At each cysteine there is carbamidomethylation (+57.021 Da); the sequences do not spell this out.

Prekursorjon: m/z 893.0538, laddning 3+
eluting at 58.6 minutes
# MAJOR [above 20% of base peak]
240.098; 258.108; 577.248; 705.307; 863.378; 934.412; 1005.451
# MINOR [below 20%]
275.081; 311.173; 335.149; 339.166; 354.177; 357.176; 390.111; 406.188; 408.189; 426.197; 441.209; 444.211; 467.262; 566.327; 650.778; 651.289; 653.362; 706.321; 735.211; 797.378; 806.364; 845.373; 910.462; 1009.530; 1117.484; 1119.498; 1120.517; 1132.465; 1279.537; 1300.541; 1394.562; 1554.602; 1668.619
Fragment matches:
y(8): 863.378
y(9): 934.412
y(5): 577.248
b(2): 258.108
b(2)-H2O: 240.098
y(10): 1005.451
y(6): 705.307
y(7): 806.364
b(4)-H2O: 426.197
b(8): 797.378
b(9): 910.462
y(11): 1119.498
b(10): 1009.530
b(3)-H2O: 339.166
int PAGQ: 354.177
b(3): 357.176
y(15): 1668.619
y(3): 406.188
b(4): 444.211
y(8)-H2O: 845.373
y(2): 335.149
y(13): 1394.562
y(12): 1279.537
int PAGQI: 467.262
int NC: 275.081
y(21)++: 1117.484
int PAGQIV: 566.327
int NCD: 390.111
y(14): 1554.602
Match: EQVSPAGQIVNCDCNAAGTQGNACR, 0.99
Formula: C103H169N37O41S3
Precursor error: -1.6 ppm
Residues whose order the peaks leave open: E1-Q2, P5-Q8, G21-N22, C24-R25

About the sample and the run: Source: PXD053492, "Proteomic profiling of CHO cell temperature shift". Taxon: Cricetulus griseus. Sample conditions: strain: CHO-K1 (monoclonal antibody producing); material: cells; medium: SFM-II; treatment: 37 °C (no shift). Digestion protease: trypsin. Instrument: Orbitrap Eclipse; fragmentation: HCD.